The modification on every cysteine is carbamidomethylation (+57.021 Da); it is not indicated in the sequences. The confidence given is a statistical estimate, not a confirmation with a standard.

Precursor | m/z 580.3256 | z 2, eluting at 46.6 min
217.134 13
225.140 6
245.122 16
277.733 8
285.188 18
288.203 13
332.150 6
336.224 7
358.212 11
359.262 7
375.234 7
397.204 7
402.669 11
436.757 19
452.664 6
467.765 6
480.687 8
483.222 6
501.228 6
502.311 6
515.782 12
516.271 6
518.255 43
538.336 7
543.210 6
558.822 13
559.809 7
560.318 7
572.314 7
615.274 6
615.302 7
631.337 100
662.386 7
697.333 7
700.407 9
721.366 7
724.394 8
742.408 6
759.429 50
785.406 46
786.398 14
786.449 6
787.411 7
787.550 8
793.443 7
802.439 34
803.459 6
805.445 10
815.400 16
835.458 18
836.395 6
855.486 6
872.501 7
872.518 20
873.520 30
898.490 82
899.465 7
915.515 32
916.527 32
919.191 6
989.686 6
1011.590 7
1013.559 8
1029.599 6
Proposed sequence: MILK[Carbamyl]IDDIR (confidence 0.55) / [Carbamyl]-MILKIDDIR (confidence 0.30)
The site of the modification is ambiguous.
Neutral mass: 1158.637 Da
Fragment annotation, assuming the first: 288.203 y2 | 518.255 y4 | 631.337 y5 | 802.439 y6 | 915.515 y7 | 358.212 b3 | 501.228 y4-NH3 | 785.406 y6-NH3 | 898.490 y7-NH3 | 1011.590 y8-NH3 | 217.134 a2 | 285.188 internal LK[Carbamyl]

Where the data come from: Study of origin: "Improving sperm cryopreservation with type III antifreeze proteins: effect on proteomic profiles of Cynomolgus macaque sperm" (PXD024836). Conditions of this sample: organism: Macaca fascicularis; material: sperm. The protein sample was treated with trypsin for digestion. Spectra from timsTOF Pro.